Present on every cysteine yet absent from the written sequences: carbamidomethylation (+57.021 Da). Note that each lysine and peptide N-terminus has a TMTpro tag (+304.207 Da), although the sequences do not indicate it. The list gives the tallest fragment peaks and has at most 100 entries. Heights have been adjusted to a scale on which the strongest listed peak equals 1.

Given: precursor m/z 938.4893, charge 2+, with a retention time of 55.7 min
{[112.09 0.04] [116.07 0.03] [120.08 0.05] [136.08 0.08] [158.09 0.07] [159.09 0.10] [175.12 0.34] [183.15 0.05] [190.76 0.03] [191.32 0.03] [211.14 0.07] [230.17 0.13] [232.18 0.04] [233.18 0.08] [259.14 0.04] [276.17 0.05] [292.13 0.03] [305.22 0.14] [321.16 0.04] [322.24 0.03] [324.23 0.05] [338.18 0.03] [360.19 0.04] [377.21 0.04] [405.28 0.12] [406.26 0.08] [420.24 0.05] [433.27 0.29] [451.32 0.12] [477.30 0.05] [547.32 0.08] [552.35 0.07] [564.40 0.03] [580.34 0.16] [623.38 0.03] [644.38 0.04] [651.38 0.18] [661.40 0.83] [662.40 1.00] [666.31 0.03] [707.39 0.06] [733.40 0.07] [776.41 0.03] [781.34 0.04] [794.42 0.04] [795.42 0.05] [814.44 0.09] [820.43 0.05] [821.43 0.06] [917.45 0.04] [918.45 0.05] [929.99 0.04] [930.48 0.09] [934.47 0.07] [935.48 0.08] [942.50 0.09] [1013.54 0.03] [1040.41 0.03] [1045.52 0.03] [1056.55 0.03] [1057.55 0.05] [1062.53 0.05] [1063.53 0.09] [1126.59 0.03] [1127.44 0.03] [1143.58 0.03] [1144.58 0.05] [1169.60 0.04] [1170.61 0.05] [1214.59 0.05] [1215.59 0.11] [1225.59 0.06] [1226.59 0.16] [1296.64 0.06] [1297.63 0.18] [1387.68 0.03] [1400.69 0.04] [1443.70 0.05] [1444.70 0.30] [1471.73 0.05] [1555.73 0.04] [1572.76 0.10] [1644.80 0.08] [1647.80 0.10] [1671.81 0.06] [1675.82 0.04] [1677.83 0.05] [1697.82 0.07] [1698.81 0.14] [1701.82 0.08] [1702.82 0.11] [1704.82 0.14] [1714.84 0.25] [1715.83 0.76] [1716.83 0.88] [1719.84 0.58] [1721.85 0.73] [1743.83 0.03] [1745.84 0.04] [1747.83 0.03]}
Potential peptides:
  QFAYQNSWGLTTR [0.99]
Modifications: only the fixed ones
Matched intensity: 24%
Bond coverage: 11 of 12
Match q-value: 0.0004
From protein: Bifunctional glutamate/proline--tRNA ligase (EPRS1, P07814)
Protein positions: 1266-1278
Precursor neutral mass: 1874.964 Da
Residues the ladder does not order: G9-L10
Explained peaks: y_1 at 175.12, y_2 at 276.17, y_3 at 377.21, y_5 at 547.32, y_6 at 733.40, y_7 at 820.43, y_8 at 934.47, y_9 at 1062.53, y_10 at 1225.59, y_11 at 1296.64, y_12 at 1443.70, b_1 at 433.27, b_2 at 580.34, b_3 at 651.38, b_4 at 814.44, b_5 at 942.50, b_6 at 1056.55, b_7 at 1143.58, y_1-17 at 158.09, y_2-17 at 259.14, y_3-17 at 360.19, y_8-17 at 917.45, y_9-17 at 1045.52, a_1 at 405.28, a_2 at 552.35, a_3 at 623.38, precursor-17^2+ at 929.99, imm. R-17 at 112.09, imm. F at 120.08, imm. Y at 136.08, imm. W at 159.09, intact tag at 305.22, y_8-17 isotope at 918.45, y_8 isotope at 935.48

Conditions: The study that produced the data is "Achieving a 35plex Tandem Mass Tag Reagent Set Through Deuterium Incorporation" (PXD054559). This one is from Homo sapiens. Experimental condition: material: cells. The proteins underwent trypsin digestion. Ions fragmented via HCD.